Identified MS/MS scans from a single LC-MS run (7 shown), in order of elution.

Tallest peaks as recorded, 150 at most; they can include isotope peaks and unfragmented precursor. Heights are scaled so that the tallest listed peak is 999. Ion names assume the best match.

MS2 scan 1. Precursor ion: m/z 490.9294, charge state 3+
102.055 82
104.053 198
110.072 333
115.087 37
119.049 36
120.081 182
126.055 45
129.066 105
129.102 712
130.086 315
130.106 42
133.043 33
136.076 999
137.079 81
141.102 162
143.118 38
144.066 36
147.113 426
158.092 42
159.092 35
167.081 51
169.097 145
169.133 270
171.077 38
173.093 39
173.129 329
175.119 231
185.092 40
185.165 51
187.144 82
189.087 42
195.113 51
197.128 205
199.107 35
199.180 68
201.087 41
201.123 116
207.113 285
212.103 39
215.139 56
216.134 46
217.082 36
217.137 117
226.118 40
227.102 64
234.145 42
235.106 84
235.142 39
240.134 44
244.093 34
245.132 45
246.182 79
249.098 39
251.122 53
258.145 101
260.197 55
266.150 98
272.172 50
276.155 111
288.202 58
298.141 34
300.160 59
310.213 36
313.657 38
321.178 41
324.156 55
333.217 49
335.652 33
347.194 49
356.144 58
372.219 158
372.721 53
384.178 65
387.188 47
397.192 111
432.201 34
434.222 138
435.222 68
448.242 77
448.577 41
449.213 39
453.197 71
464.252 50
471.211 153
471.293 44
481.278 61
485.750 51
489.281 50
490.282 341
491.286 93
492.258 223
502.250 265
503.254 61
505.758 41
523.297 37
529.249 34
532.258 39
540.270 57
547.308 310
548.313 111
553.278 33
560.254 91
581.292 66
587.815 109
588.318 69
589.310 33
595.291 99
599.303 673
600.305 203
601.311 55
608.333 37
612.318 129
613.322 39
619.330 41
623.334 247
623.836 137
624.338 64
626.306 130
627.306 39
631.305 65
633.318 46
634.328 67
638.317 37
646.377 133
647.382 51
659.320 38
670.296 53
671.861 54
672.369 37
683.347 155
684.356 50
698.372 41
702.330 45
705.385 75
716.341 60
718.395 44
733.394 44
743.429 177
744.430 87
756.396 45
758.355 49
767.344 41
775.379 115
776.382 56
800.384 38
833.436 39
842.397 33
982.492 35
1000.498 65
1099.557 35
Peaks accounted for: 147.113 y1 +K; 246.182 y2 +V; 333.217 y3 +S; 523.297 y9++; 587.815 y10++ +E; 623.334 y11++ +A; 671.861 y12++ +P; 448.242 y12+++; 129.066 b2 +GA; 226.118 b3 +P; 129.102 y1-H2O; 130.086 y1-NH3; 215.139 y4-NH3++; 698.372 y13-H2O++; 102.055 imm(E); 133.043 imm(C(cam)); 130.106 y1-H2O iso1; 448.577 y12+++ iso1; 588.318 y10++ iso1; 623.836 y11++ iso1; 624.338 y11++ iso2
Top hit: GAPAESC(cam)RPVLSVK (prob. 0.90)
Matched intensity: 19%
Source protein: Stabilizer of axonemal microtubules 1 (JEQ12_009204, A0A836AFM1)

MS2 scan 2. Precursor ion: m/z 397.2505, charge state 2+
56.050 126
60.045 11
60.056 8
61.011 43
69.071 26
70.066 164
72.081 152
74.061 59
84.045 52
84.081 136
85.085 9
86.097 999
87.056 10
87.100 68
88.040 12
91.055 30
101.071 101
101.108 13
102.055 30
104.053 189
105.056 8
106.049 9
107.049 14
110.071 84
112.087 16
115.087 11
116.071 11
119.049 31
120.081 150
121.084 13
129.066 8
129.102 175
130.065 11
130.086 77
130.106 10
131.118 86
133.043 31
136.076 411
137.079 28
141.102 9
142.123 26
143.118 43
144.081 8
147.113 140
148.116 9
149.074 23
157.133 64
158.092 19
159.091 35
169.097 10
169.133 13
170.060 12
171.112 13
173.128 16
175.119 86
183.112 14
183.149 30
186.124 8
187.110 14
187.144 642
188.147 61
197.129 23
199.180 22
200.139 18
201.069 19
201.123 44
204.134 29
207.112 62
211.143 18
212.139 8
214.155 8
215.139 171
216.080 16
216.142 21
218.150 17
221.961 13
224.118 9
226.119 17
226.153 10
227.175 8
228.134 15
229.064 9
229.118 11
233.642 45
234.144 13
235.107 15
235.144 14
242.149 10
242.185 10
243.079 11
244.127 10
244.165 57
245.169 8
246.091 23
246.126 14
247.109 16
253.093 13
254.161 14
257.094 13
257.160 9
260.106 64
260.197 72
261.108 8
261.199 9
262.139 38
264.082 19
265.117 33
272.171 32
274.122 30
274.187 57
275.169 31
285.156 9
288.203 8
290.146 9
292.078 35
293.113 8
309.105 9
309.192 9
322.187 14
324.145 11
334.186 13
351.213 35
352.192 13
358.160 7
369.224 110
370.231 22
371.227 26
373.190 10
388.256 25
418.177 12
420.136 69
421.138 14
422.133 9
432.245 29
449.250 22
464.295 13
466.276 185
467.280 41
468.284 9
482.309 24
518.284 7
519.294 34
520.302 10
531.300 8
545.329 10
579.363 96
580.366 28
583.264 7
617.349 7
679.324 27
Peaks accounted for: 116.071 y1 +P; 272.171 y2 +R; 369.224 y3 +P; 466.276 y4 +P; 233.642 y4++; 579.363 y5 +L; 215.139 b2 +TI; 254.161 y2-H2O; 351.213 y3-H2O; 449.250 y4-NH3; 197.129 b2-H2O; 74.061 a1; 187.144 a2; 183.149 int LP-CO; 199.180 int IL-CO; 211.143 int LP; 227.175 int IL; 464.295 int LPPR; 70.066 imm(P); 86.097 imm(L/I); 112.087 imm(R-NH3); 87.100 imm(L/I) iso1; 188.147 a2 iso1; 216.142 b2 iso1; 234.144 y4++ iso1; 370.231 y3 iso1; 467.280 y4 iso1; 468.284 y4 iso2; 580.366 y5 iso1
Top hit: TILPPRP (prob. 0.95)
Matched intensity: 43%

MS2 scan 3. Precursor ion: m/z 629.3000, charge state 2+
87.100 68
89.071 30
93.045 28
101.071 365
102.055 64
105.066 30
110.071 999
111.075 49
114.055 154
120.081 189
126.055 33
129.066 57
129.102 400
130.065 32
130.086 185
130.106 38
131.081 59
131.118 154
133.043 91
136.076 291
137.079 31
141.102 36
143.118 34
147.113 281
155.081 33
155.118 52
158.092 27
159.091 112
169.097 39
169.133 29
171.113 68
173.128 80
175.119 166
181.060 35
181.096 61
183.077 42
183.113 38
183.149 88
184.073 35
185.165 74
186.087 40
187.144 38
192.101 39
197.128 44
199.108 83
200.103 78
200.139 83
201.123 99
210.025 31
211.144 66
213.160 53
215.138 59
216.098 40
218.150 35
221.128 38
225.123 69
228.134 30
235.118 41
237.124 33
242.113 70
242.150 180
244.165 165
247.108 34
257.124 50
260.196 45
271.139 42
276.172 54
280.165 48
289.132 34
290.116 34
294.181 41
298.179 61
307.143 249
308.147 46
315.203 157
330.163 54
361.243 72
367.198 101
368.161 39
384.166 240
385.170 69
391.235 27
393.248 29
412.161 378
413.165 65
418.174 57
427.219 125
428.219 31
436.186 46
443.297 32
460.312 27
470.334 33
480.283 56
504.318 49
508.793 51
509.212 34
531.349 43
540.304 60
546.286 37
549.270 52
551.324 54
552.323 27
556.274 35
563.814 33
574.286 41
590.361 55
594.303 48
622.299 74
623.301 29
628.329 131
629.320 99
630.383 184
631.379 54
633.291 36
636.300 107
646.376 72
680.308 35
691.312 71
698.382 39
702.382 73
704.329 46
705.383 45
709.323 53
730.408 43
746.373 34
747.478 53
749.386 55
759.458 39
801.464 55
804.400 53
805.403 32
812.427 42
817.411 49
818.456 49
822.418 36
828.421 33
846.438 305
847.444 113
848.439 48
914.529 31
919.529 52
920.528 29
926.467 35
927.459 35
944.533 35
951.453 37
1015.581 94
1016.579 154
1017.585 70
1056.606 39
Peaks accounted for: 147.113 y1 +K; 307.143 y2 +C(cam); 436.186 y3 +E; 549.270 y4 +L; 636.300 y5 +S; 749.386 y6 +L; 846.438 y7 +P; 412.161 b3 +(pyro)-QYH; 509.212 b4 +P; 622.299 b5 +L; 709.323 b6 +S; 822.418 b7 +L; 951.453 b8 +E; 129.102 y1-H2O; 130.086 y1-NH3; 289.132 y2-H2O; 290.116 y2-NH3; 418.174 y3-H2O; 828.421 y7-H2O; 804.400 b7-H2O; 247.108 a2; 384.166 a3; 594.303 a5; 280.165 int PLS-H2O; 298.179 int PLS; 330.163 int SLE; 540.304 int PLSLE; 101.071 imm(Q); 102.055 imm(E); 110.071 imm(H); 133.043 imm(C(cam)); 136.076 imm(Y); 111.075 imm(H) iso1; 130.106 y1-H2O iso1; 137.079 imm(Y) iso1; 308.147 y2 iso1; 385.170 a3 iso1; 413.165 b3 iso1; 623.301 b5 iso1; 805.403 b7-H2O iso1; 847.444 y7 iso1; 848.439 y7 iso2
Top hit: (pyro)-QYHPLSLEC(cam)K (prob. 0.99)
Matched intensity: 45%
Likely also present: IQAGQIDAVTLK [z=2] - 242.150 b2; 260.196 y2; 361.243 y3; 460.312 y4; 531.349 y5; 646.376 y6; 759.458 y7; 1015.581 y10

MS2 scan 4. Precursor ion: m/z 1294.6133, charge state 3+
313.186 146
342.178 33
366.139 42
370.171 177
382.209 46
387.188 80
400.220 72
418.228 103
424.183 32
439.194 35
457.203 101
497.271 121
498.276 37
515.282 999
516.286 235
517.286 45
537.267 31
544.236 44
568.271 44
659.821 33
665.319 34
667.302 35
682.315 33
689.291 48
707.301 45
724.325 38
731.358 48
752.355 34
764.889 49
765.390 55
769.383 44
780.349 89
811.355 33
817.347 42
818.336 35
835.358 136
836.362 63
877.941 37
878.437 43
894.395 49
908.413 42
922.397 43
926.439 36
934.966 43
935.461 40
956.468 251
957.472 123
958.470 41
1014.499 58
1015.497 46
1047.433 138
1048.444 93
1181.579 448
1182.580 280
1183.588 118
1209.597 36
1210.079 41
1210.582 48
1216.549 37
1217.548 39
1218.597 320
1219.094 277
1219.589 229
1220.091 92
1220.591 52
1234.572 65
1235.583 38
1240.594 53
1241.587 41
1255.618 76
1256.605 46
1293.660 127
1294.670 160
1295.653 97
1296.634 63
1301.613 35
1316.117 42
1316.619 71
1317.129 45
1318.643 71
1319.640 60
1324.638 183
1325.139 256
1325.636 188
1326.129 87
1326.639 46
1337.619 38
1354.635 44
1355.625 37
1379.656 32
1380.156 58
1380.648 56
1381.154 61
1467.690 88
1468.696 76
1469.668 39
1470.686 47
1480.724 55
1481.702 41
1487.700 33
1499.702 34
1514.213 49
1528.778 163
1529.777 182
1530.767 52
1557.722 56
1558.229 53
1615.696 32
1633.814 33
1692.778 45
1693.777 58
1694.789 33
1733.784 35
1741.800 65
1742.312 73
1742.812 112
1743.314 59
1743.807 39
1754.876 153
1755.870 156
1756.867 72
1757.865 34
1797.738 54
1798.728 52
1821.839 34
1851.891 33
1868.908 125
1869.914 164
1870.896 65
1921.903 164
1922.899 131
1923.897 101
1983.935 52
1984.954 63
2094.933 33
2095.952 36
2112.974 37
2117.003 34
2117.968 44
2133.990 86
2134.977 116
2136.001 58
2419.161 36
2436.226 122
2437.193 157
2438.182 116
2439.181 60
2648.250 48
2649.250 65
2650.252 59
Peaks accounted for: 418.228 y4; 515.282 y5 +P; 731.358 y7 +SE; 956.468 y9 +PQ; 1181.579 y11 +PQ; 1318.643 y12 +H; 659.821 y12++; 1528.778 y14 +PL; 764.889 y14++; 1754.876 y16 +PE; 877.941 y16++; 1868.908 y17 +N; 934.966 y17++; 1983.935 y18 +D; 1218.597 y22++; 2648.250 y24 +PD; 1324.638 y24++; 1741.800 y32++; 313.186 b3 +LQA; 400.220 b4 +S; 497.271 b5 +P; 769.383 b8 +SGQ; 1234.572 b12; 1301.613 y12-NH3; 1851.891 y17-NH3; 2419.161 y22-NH3; 1209.597 y22-H2O++; 1210.079 y22-NH3++; 1316.117 y24-NH3++; 1379.656 y25-H2O++; 382.209 b4-H2O; 752.355 b8-NH3; 1216.549 b12-H2O; 1217.548 b12-NH3; 370.171 int PSGQ; 424.183 int PDPN; 457.203 int PSGQS; 537.267 int PDPNL; 544.236 int PSGQSS; 568.271 int PNLQD; 667.302 int PQPQSE; 682.315 int PNLQDN; 498.276 b5 iso1; 516.286 y5 iso1; 517.286 y5 iso2; 765.390 y14++ iso1; 878.437 y16++ iso1; 935.461 y17++ iso1; 957.472 y9 iso1; 958.470 y9 iso2; 1182.580 y11 iso1; 1183.588 y11 iso2; 1210.582 y22-NH3++ iso1; 1219.094 y22++ iso1; 1219.589 y22++ iso2; 1220.091 y22++ iso3; 1235.583 b12 iso1; 1316.619 y24-NH3++ iso1; 1317.129 y24-NH3++ iso2; 1319.640 y12 iso1; 1325.139 y24++ iso1; 1325.636 y24++ iso2; 1326.129 y24++ iso3; 1380.156 y25-H2O++ iso1; 1380.648 y25-H2O++ iso2; 1381.154 y25-H2O++ iso3; 1529.777 y14 iso1; 1742.312 y32++ iso1; 1742.812 y32++ iso2; 1743.314 y32++ iso3; 1755.870 y16 iso1; 1756.867 y16 iso2; 1757.865 y16 iso3; 1869.914 y17 iso1; 1984.954 y18 iso1; 2649.250 y24 iso1; 2650.252 y24 iso2
Top hit: LQASPSGQSSYQPDPNLQDNPEPLHPQPQSEPPSSK (prob. 0.90)
Matched intensity: 64%
Source protein: Uncharacterized protein (IQCN, A0AC11ESG5)

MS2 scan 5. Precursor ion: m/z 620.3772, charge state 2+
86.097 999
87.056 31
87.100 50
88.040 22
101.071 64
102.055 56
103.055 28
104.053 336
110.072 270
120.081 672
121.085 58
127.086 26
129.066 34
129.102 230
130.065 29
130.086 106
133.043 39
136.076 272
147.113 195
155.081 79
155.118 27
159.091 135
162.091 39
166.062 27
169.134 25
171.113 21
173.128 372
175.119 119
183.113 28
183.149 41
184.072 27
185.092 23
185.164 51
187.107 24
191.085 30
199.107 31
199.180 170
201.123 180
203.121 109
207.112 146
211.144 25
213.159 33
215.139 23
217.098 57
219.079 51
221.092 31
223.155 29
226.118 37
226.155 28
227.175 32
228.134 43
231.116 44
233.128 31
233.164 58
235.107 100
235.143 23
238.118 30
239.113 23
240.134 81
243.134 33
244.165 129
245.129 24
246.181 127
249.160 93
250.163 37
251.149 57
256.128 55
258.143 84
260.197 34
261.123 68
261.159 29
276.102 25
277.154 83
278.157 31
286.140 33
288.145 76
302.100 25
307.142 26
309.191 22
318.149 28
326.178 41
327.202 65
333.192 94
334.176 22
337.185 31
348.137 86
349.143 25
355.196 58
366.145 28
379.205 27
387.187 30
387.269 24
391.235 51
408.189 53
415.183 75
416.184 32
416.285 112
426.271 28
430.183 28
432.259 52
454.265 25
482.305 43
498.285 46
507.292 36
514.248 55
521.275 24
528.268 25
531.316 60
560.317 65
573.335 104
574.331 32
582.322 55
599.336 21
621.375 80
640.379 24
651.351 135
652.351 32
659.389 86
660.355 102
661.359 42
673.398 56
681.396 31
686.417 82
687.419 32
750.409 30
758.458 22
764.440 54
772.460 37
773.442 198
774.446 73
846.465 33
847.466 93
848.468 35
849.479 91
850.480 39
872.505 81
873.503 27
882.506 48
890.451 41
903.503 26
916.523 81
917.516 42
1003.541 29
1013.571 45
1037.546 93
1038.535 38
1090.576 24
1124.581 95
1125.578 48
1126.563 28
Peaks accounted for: 147.113 y1 +K; 333.192 y2 +W; 432.259 y3 +V; 560.317 y4 +Q; 659.389 y5 +V; 758.458 y6 +V; 916.523 y8 +GT; 1013.571 y9 +P; 507.292 y9++; 227.175 b2 +LI; 129.102 y1-H2O; 130.086 y1-NH3; 498.285 y9-H2O++; 199.180 a2; 238.118 int PGT-H2O; 240.134 int GTV-H2O; 256.128 int PGT; 258.143 int GTV; 327.202 int VVQ; 355.196 int PGTV; 426.271 int VVQV; 454.265 int PGTVV; 582.322 int PGTVVQ; 86.097 imm(L/I); 101.071 imm(Q); 159.091 imm(W); 87.100 imm(L/I) iso1
Top hit: LIPGTVVQVWK (prob. 0.99)
Matched intensity: 28%
Source protein: Uncharacterized protein (HEXB, A0AC11EW02)

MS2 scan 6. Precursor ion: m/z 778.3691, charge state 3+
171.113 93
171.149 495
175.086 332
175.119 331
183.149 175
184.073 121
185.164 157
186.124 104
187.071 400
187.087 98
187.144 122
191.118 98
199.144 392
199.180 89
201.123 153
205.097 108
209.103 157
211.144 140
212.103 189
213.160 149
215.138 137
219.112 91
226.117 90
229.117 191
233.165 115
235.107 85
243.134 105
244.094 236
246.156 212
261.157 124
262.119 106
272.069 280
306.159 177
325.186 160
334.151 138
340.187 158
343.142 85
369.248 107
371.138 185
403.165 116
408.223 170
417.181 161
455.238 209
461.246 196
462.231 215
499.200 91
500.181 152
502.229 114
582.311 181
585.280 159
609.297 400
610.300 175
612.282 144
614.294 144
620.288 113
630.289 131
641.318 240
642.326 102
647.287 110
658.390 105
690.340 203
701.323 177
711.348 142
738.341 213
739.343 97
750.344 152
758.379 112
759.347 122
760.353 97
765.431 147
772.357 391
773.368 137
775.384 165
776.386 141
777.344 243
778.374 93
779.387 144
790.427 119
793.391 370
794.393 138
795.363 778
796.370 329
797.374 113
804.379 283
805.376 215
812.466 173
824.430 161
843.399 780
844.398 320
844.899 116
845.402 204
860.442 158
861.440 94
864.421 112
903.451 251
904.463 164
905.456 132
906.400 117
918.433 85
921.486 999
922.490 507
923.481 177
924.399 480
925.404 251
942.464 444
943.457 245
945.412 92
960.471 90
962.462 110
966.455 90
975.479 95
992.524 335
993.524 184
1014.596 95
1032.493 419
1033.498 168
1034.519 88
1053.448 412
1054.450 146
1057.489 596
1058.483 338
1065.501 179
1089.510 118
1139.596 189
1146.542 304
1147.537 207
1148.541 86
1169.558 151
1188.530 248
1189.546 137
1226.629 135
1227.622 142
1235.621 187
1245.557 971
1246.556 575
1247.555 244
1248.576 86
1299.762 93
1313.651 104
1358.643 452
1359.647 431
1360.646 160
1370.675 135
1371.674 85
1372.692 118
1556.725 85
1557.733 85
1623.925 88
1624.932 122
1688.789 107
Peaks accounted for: 582.311 y4; 711.348 y5 +E; 824.430 y6 +L; 921.486 y7 +P; 461.246 y7++; 992.524 y8 +A; 1139.596 y9 +F; 1226.629 y10 +S; 1313.651 y11 +S; 1370.675 y12 +G; 1556.725 y14 +GE; 630.289 b5; 975.479 y8-NH3; 843.399 y15-H2O++; 272.069 b2-NH3; 371.138 b3-NH3; 499.200 b4-H2O; 500.181 b4-NH3; 612.282 b5-H2O; 759.347 b6-H2O; 945.412 b8-H2O; 772.357 precursor-H2O+++; 778.374 precursor+++; 244.094 int GEG; 340.187 int PLE; 403.165 int LEC(cam); 502.229 int C(cam)VEL; 647.287 int PLEC(cam)F; 775.384 int PLEC(cam)FK; 760.353 b6-H2O iso1; 776.386 int PLEC(cam)FK iso1; 922.490 y7 iso1; 993.524 y8 iso1; 1227.622 y10 iso1; 1371.674 y12 iso1; 1557.733 y14 iso1
Top hit: QC(cam)VELFGEGSSFAPLEC(cam)FKK (prob. 0.99)
Matched intensity: 24%
Likely also present: AFVHWYVGEGMEEGEFSEAR [z=3] - 175.119 y1; 219.112 b2; 246.156 y2; 455.238 b4; 462.231 y4; 609.297 y5; 641.318 b5; 738.341 y6; 795.363 y7; 804.379 b6; 903.451 b7; 924.399 y8; 960.471 b8; 1053.448 y9; 1089.510 b9; 1146.542 b10

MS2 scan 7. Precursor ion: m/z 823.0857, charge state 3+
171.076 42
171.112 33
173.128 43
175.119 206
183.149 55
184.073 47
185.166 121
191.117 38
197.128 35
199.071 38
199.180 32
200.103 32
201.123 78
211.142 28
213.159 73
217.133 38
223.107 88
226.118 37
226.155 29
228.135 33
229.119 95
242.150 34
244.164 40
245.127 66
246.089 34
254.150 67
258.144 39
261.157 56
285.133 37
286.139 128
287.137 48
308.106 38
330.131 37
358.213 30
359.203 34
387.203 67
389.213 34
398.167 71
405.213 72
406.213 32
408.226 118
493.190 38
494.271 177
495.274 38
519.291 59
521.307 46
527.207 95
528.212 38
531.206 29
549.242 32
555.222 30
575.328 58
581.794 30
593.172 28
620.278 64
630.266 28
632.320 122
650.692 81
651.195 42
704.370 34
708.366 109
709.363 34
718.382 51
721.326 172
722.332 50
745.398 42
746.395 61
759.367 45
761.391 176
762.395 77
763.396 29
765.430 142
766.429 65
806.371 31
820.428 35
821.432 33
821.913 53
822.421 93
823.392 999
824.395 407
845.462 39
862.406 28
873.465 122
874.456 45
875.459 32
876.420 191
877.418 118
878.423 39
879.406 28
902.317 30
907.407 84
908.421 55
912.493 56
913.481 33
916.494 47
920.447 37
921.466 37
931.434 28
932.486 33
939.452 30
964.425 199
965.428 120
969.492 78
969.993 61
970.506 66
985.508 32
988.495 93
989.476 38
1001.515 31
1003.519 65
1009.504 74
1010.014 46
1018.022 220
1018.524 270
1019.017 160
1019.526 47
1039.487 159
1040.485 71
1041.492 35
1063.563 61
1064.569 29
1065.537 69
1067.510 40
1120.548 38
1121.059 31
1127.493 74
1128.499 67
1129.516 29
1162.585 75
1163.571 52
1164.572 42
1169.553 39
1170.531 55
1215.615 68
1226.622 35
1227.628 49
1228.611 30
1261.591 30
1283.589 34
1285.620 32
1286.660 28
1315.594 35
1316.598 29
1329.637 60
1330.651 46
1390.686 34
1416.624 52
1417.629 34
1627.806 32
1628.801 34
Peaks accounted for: 175.119 y1 +R; 359.203 y3 +PS; 632.320 y5 +C(cam)L; 745.398 y6 +I; 873.465 y7 +Q; 988.495 y8 +D; 1215.615 y10 +NL; 1627.806 y14; 969.492 y17++ +PGR; 1018.022 y18++ +P; 229.119 b2 +LD; 286.139 b3 +G; 245.127 y2-NH3; 228.135 y4-NH3++; 1009.504 y18-NH3++; 989.476 b18-H2O++; 201.123 a2; 258.144 a3; 387.203 int IC(cam)L; 969.993 y17++ iso1; 1010.014 y18-NH3++ iso1; 1018.524 y18++ iso1; 1019.017 y18++ iso2; 1019.526 y18++ iso3; 1628.801 y14 iso1
Top hit: LDGFPPGRPSLDNLDQIC(cam)LPSR (prob. 0.99)
Matched intensity: 22%

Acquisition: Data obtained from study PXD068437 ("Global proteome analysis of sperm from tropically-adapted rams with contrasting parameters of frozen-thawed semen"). Taxon: Ovis aries. Label-free shotgun proteomics of sperm from tropically adapted hair rams classified as high or low semen freezability based on the loss of post-thaw motility. Each ram contributed two pooled sperm samples, from odd- and even-numbered collection days, each run in technical duplicate. The aim was to find proteins linked to sperm cryotolerance. Sample details: strain: hair sheep. Peptides were produced with trypsin as the protease. The instrument used was Q Exactive Plus.